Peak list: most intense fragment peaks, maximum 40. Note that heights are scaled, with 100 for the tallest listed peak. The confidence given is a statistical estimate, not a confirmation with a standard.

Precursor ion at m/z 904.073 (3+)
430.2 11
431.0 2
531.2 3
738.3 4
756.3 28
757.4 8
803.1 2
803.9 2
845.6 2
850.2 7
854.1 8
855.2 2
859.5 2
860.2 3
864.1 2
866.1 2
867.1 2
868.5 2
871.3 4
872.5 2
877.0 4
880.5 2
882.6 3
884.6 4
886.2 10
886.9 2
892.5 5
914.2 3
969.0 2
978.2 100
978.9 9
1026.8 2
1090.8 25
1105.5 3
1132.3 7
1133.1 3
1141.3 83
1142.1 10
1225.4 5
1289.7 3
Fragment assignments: 430.2 y4, 531.2 y5, 738.3 y7-H2O, 756.3 y7, 757.4 y7 isotope, 969.0 b14-H2O(2+), 978.2 b14(2+), 1090.8 b16(2+), 1105.5 b7, 1141.3 b17(2+), 1289.7 b20(2+)
Best match: [TMT6plex]-M[Oxidation]QVDQEEPHTEEQQPQTPAEN (confidence 99%)
Share of listed intensity explained: 70% | Cleavages seen: 5 of 20 | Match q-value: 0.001 | Source protein: Heat shock 70 kDa protein 4 (Hspa4, O88600) | Residues: 522-542 | Organism: Rattus norvegicus | Stretches of unproven order: M1-E7, P8-Q14, P15-Q16, P18-E20

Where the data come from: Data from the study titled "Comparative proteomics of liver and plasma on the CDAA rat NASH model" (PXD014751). The sample comes from Rattus norvegicus. Conditions of this sample: strain: Han Wistar (RjHan:WI); time: 12 weeks on diet; diet: CDAA and CSAA animals mixed in one TMT plex. The digestion used trypsin. Fragmentation by CID; spectra measured on Orbitrap Fusion Lumos. Fragment tolerance: 0.5 m/z.